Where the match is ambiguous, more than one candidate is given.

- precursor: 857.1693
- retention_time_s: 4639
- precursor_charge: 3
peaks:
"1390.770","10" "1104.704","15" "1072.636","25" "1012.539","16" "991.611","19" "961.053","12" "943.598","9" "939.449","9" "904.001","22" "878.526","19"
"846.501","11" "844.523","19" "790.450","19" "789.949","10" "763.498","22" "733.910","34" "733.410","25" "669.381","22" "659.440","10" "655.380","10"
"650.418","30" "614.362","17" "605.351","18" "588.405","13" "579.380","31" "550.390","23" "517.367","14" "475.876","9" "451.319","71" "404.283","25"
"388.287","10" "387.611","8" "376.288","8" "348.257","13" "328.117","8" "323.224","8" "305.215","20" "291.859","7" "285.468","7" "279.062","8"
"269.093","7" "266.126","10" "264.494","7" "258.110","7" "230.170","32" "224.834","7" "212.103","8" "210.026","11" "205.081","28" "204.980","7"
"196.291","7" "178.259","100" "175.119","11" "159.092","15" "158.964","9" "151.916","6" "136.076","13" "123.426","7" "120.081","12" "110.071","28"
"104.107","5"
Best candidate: [TMTpro]-VLAAAGGVEHQQLLDLAQK[TMTpro]
Match probability: 99%
Formula: C102[13C]14H195N27[15N]4O33; Calculated mass: 2568.4885 Da; Error: -0.9 ppm; Intensity explained: 52%; Cleavages seen: 16 of 18; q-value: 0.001; Order taken from the database: A5-G7
Interpreted peaks:
110.071 → H immonium
266.126 → int. HQ
305.215 → tag ion
376.288 → a1+
404.283 → b1+
451.319 → y1+
517.367 → b2+
579.380 → y2+
588.405 → b3+
605.351 → b10++
650.418 → y3+
659.440 → b4+
669.381 → b11++
733.410 → b12++
733.910 → b12++ iso1
763.498 → y4+
789.949 → b13++
844.523 → b7+
846.501 → b14++
878.526 → y5+
904.001 → b15++
943.598 → b8+
991.611 → y6+
1072.636 → b9+
1104.704 → y7+

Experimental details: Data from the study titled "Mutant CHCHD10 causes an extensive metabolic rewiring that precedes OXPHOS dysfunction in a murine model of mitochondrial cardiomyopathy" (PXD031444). In terms of species, the sample is from Mus musculus. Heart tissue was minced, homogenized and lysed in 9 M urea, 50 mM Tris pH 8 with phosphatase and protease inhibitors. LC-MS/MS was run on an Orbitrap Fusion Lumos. Sample details: material: heart. The peptides result from digestion with trypsin. Spectra were recorded on Orbitrap Fusion Lumos using HCD fragmentation.